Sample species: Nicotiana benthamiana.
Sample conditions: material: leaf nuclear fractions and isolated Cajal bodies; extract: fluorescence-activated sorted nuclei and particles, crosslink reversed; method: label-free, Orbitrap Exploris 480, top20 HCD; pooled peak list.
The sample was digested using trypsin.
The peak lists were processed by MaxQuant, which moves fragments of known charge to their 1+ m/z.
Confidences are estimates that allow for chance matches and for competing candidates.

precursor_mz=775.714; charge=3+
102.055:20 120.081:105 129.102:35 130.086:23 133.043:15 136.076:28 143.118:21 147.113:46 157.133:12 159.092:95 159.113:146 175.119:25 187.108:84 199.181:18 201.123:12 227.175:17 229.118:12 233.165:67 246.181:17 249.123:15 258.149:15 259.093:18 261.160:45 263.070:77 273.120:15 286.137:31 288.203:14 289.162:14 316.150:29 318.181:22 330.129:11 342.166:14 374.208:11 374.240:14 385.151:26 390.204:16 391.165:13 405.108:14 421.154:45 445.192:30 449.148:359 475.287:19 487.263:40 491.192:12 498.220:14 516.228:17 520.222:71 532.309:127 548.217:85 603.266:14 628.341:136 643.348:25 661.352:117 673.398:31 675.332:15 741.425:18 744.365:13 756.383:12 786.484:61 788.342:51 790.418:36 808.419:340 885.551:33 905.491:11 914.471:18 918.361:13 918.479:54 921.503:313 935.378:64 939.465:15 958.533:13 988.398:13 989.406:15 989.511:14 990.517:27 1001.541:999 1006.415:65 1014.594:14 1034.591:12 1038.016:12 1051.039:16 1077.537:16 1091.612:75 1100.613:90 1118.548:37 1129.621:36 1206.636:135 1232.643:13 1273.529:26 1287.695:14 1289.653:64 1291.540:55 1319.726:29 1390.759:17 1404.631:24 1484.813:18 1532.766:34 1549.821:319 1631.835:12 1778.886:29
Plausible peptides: {"SVEEASNAM[+15.9949]ALDGIIFEGTQVK": "very high, 99%"}
Modified residues: oxidation on M9
Matched intensity: 38%
Bonds covered: 19 of 21
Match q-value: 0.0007
Neutral mass: 2324.120 Da
Residues whose order the peaks leave open: S1-V2, N7-A8
Fragment annotation: {"y7": 808.419, "y8": 921.503, "a2": 159.113, "y11": 1206.636, "y5": 532.309, "y6": 661.352, "imm(F)": 120.081, "b2": 187.108, "y10": 1091.612, "b10": 1006.415, "b9": 935.378, "b13": 1291.540, "b8": 788.342, "y1": 147.113, "y1-H2O": 129.102, "b4": 445.192, "b3": 316.150, "y12": 1319.726, "b13-H2O": 1273.529, "b14": 1404.631, "y1-NH3": 130.086, "imm(E)": 102.055, "y4": 475.287, "y13": 1390.759, "b5": 516.228, "y2": 246.181, "internal-IFE": 390.204, "internal-ASN": 273.120, "b10-H2O M+1": 989.406, "y3": 374.240, "b6": 603.266, "b5-H2O": 498.220, "b10-H2O": 988.398, "y9": 1034.591, "internal-EEA": 330.129}